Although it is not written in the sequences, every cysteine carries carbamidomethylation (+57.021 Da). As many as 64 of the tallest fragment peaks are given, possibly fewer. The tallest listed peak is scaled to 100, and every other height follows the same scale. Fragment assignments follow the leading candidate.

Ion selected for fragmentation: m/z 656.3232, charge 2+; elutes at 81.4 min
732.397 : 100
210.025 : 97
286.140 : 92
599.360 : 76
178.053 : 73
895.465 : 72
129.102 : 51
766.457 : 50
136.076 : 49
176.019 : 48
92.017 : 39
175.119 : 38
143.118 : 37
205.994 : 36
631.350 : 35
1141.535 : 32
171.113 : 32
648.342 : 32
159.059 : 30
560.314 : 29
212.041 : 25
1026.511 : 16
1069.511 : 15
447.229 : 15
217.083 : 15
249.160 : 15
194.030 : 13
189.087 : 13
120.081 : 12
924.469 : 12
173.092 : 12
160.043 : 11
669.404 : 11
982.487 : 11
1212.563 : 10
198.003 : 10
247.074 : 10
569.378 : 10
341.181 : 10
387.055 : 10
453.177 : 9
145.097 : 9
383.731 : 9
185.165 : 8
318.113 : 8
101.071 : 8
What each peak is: y1 (175.119), y4 (447.229), y5 (560.314), y6 (631.350), y7 (732.397), y8 (895.465), y9 (1026.511), y10 (1141.535), y11 (1212.563), b2 (171.113), b3 (286.140), a2 (143.118), internal TA-CO (145.097), internal TA (173.092), internal DM (247.074), internal ADM (318.113), immonium Y (136.076)
Rank 1: VADMYTALNASR (prob. 99%)
Mods: none
Molecular formula: C55H90N16O19S
Calculated mass: 1310.6289 Da
Cleavages seen: 9 of 11
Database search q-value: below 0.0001
Protein match: Isovaleryl-CoA dehydrogenase, mitochondrial (liuA, Q9I296)
Protein positions: 290-301
Residues whose order the peaks leave open: N9-S11

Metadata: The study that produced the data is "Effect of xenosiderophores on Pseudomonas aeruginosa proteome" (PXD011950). Origin (species): Pseudomonas aeruginosa PAO1. Conditions of this sample: strain: PAO1; material: cell lysate; medium: iron-starvation medium. Protease: trypsin. Spectra were acquired on Q Exactive.